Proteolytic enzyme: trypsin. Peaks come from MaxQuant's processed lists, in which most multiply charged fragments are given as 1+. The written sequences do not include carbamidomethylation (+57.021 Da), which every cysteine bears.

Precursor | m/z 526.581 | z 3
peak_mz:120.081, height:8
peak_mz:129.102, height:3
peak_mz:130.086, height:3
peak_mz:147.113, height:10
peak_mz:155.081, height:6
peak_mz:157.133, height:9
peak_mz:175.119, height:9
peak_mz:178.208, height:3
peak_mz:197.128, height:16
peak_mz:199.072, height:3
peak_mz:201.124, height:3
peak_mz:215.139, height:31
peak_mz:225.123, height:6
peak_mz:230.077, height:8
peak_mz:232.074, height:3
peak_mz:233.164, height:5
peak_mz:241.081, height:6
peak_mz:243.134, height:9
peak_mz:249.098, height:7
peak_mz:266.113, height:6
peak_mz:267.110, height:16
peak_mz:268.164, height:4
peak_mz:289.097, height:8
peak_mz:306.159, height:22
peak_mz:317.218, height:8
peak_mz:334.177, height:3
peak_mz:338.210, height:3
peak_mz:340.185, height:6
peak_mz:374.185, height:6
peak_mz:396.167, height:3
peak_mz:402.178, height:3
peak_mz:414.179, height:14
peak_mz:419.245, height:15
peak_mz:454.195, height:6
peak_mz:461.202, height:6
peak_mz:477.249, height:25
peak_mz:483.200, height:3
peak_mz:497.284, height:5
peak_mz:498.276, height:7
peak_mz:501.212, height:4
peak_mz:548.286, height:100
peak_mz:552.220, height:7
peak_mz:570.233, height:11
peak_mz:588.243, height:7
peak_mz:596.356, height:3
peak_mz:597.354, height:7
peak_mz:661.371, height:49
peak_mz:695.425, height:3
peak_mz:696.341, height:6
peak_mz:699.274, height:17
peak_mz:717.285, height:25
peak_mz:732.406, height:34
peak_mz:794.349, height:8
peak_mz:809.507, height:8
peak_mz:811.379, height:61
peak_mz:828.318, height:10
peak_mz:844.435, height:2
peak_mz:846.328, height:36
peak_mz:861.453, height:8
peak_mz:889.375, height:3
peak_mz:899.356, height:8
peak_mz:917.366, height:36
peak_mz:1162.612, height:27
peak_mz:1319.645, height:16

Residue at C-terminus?
Lysine, symbol K.

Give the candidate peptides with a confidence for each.
EHFSSEEAIACGIK, 99%

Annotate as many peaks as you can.
y5: 548.286
y6: 661.371
b7: 846.328
b8: 917.366
y7: 732.406
y4: 477.249
b6: 717.285
b6-H2O: 699.274
b2: 267.110
b3: 414.179
b5-H2O: 570.233
y1: 147.113
b7-H2O: 828.318
imm F: 120.081
int. ACG: 289.097
y3: 317.218
y8: 861.453
b8-H2O: 899.356
b2-H2O: 249.098
b5: 588.243
b4: 501.212
int. IACG: 402.178
a8: 889.375
y1-NH3: 130.086
b3-H2O: 396.167
int. AC: 232.074
b4-H2O: 483.200
y1-H2O: 129.102
y8-NH3: 844.435

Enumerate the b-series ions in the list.
b2, b3, b4, b5, b6, b7 and b8.